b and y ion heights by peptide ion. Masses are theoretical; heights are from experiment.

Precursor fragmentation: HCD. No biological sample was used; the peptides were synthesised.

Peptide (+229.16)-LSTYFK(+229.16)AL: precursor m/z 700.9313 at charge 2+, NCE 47
mz=132.102 int=0.01 y1;
mz=343.254 int=1.00 b1;
mz=430.286 int=0.73 b2;
mz=531.334 int=0.68 b3;
mz=560.397 int=0.26 y3;
mz=599.865 int=0.02 b6²⁺;
mz=694.397 int=0.38 b4;
mz=707.465 int=0.16 y4;
mz=841.466 int=0.13 b5;
mz=870.529 int=0.05 y5;
mz=971.576 int=0.02 y6;
mz=1058.608 int=0.05 y7

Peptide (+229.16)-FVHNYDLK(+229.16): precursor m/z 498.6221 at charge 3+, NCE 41
mz=307.187 int=0.27 b3²⁺;
mz=364.208 int=0.21 b4²⁺;
mz=376.276 int=0.42 y1;
mz=377.239 int=0.64 b1;
mz=445.740 int=0.01 b5²⁺;
mz=476.307 int=1.00 b2;
mz=489.360 int=0.45 y2;
mz=503.253 int=0.03 b6²⁺;
mz=604.387 int=0.22 y3;
mz=613.366 int=0.17 b3;
mz=727.409 int=0.03 b4;
mz=767.450 int=0.10 y4;
mz=881.493 int=0.04 y5;
mz=1005.499 int=0.01 b6

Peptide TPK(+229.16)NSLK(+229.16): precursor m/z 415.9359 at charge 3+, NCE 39
mz=199.108 int=0.08 b2;
mz=278.686 int=0.07 b3²⁺;
mz=335.708 int=0.03 b4²⁺;
mz=376.276 int=1.00 y1;
mz=489.360 int=0.44 y2;
mz=524.350 int=0.37 y5²⁺;
mz=556.366 int=0.04 b3;
mz=572.876 int=0.09 y6²⁺;
mz=576.392 int=0.22 y3;
mz=690.435 int=0.11 y4

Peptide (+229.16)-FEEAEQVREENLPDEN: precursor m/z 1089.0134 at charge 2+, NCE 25
mz=474.183 int=0.50 y4;
mz=852.426 int=0.50 b12²⁺;
mz=958.465 int=1.00 b14²⁺;
mz=1022.987 int=0.50 b15²⁺